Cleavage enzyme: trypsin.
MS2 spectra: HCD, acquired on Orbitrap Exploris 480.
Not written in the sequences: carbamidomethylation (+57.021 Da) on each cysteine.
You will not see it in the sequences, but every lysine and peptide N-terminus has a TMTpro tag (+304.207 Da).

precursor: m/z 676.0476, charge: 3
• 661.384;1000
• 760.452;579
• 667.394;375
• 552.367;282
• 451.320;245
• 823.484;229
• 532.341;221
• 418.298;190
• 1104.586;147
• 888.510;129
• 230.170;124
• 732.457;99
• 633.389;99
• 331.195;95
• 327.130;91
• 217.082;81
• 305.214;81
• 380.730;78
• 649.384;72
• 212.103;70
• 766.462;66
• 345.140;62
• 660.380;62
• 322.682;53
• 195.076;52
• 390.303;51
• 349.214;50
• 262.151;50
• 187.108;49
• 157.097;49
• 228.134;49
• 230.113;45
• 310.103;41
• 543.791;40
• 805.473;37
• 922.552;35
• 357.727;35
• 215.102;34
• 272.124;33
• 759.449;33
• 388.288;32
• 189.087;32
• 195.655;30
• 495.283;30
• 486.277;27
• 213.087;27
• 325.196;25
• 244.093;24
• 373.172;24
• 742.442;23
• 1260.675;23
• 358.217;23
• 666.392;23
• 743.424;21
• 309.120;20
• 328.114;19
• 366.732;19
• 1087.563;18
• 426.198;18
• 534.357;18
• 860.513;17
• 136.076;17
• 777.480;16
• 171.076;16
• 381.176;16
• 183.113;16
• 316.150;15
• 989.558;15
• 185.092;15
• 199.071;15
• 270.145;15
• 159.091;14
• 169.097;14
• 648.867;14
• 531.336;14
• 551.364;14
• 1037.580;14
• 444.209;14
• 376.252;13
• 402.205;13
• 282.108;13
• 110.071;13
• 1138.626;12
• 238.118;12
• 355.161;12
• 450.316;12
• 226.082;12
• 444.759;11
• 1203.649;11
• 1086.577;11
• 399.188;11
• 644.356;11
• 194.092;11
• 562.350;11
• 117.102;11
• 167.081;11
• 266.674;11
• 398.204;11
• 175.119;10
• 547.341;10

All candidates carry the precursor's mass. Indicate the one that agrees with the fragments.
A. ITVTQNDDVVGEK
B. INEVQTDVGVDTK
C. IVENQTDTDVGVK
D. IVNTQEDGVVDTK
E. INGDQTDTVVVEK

Answer: B, INEVQTDVGVDTK.

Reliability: 0.99
Identified fragments: 157.097 int. VG | 187.108 int. DV-CO | 189.087 int. TD-CO | 199.071 int. TD-H2O | 212.103 int. QT-H2O | 215.102 int. DV | 217.082 int. TD | 226.082 int. NE-H2O | 228.134 int. VQ | 230.113 int. QT | 244.093 int. NE | 272.124 int. DVG | 305.214 whole tag | 316.150 int. TDV | 325.196 y3-H2O²⁺ | 327.130 int. QTD-H2O | 345.140 int. QTD | 373.172 int. TDVG | 390.303 a1 | 418.298 b1 | 444.209 int. VQTD | 451.320 y1 | 532.341 b2 | 534.357 y2-H2O | 552.367 y2 | 633.389 a3 | 644.356 b3-NH3 | 649.384 y3-H2O | 661.384 b3 | 667.394 y3 | 732.457 a4 | 742.442 b4-H2O | 743.424 b4-NH3 | 760.452 b4 | 766.462 y4 | 805.473 y5-H2O | 823.484 y5 | 860.513 a5 | 888.510 b5 | 922.552 y6 | 989.558 b6 | 1037.580 y7 | 1086.577 b7-H2O | 1087.563 b7-NH3 | 1104.586 b7 | 1138.626 y8 | 1203.649 b8 | 1260.675 b9